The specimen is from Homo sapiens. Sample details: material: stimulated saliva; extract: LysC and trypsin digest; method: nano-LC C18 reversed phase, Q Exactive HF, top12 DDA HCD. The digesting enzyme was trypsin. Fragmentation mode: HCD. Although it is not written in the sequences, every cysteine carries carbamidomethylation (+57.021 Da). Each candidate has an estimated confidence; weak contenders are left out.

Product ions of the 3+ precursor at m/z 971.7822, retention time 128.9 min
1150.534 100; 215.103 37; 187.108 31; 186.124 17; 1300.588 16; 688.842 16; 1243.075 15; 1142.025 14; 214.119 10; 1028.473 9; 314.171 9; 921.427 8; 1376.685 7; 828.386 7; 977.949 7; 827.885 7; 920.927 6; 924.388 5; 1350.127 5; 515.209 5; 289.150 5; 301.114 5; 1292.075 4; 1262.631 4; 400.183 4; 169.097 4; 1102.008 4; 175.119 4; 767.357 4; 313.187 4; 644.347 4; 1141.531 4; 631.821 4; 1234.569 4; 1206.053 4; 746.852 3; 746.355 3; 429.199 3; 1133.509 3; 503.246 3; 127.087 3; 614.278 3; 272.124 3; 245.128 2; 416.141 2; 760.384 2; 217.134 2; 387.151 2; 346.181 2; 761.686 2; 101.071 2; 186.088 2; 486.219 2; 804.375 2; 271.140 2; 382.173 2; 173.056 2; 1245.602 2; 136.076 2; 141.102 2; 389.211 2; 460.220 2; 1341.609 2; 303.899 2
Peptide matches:
  N[Deamidated]VVDGQPFTNWYDNGSNQVAFGRGNR | very high, 99%
Modifications: deamidation on N1
Monoisotopic mass: 2912.3226 Da
Explained intensity: 82%
Observed mass: 2912.325 Da
Stretches of unproven order: N1-V2, G15-V19, A20-R23, G24-N25
Annotated peaks:
* 101.07 = immonium Q
* 136.08 = immonium Y
* 173.06 = DG internal
* 175.12 = y1
* 186.09 = GQ internal
* 187.11 = a2
* 215.10 = b2
* 217.13 = PF-CO internal
* 245.13 = PF internal
* 272.12 = VDG internal
* 301.11 = DGQ internal
* 314.17 = b3
* 346.18 = y3
* 389.21 = y7^2
* 400.18 = VDGQ internal
* 429.20 = b4
* 460.22 = PFTN internal
* 486.22 = b5
* 614.28 = b6
* 631.82 = y12^2
* 688.84 = y13^2
* 746.36 = y14^2
* 746.85 = y14^2 iso1
* 760.38 = y7-NH3
* 827.89 = y15^2
* 828.39 = y15^2 iso1
* 920.93 = y16^2
* 921.43 = y16^2 iso1
* 977.95 = y17^2
* 1028.47 = y18^2
* 1102.01 = y19^2
* 1141.53 = y20-H2O^2
* 1142.03 = y20-NH3^2
* 1150.53 = y20^2
* 1206.05 = y21-NH3^2
* 1234.57 = y22-NH3^2
* 1243.08 = y22^2
* 1245.60 = y12-NH3
* 1262.63 = y12
* 1292.08 = y23-NH3^2
* 1300.59 = y23^2
* 1341.61 = y24-NH3^2
* 1350.13 = y24^2
* 1376.69 = y13